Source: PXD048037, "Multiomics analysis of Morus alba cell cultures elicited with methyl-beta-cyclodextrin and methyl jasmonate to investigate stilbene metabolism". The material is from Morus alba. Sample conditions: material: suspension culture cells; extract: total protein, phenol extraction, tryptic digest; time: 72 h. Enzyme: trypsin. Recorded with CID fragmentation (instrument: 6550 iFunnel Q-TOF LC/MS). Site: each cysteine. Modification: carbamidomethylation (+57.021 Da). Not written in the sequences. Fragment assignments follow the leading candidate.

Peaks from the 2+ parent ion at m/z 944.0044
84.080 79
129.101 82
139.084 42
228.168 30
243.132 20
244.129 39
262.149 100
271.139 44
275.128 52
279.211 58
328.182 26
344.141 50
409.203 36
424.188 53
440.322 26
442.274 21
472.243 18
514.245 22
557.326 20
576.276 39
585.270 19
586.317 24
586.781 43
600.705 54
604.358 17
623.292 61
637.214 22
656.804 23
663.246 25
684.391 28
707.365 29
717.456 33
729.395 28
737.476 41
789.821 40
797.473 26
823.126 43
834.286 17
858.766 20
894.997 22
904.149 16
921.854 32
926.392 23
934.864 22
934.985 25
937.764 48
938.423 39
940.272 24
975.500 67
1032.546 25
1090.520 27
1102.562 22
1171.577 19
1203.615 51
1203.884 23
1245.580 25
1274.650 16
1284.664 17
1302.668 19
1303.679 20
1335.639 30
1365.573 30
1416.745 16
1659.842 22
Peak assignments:
m/z 84.080: immonium K-NH3
m/z 228.168: b2
m/z 262.149: y2
m/z 328.182: int(VLD)
m/z 472.243: b4
m/z 586.317: y5-NH3
m/z 684.391: b6
m/z 707.365: b13++
m/z 797.473: b7
m/z 934.985: p-H2O++
m/z 975.500: y9
m/z 1090.520: y10
m/z 1171.577: b11
m/z 1203.615: y11
m/z 1284.664: b12
m/z 1302.668: y12
m/z 1303.679: y12 13C
m/z 1659.842: y15
Putative peptide: VKDELVLDGSDIELVSR
ID confidence: 99%
Not ruled out: -
PTMs: none | Chemical formula: C81H139N21O30 | Theoretical neutral mass: 1885.9997 Da | Error: -2.9 ppm | Intensity explained: 29% | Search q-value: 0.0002 | Order not shown by the fragments: V1-K2, D3-E4, G9-D11, L14-V15, S16-R17